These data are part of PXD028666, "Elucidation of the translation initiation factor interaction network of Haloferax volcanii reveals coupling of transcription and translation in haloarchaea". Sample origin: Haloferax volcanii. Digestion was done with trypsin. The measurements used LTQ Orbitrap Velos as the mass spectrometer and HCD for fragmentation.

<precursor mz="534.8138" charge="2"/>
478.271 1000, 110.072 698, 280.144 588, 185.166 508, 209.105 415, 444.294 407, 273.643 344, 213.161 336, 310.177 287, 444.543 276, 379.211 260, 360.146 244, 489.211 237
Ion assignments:
m/z 478.27: y4
m/z 110.07: H immonium
m/z 185.17: a2
m/z 209.11: internal AH
m/z 213.16: b2
m/z 310.18: y2
m/z 379.21: internal VAAH
Shortlist:
#1 IVAAHVPAYK: 90%
Theoretical neutral mass: 1067.6128 Da | Mass error: +0.3 ppm | Intensity explained: 63% | Cleavages seen: 3 of 9 | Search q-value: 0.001 | Protein: Phosphomevalonate decarboxylase (mvaD, D4GXZ3) | Position in protein: 175-184 | Protein's organism: Haloferax volcanii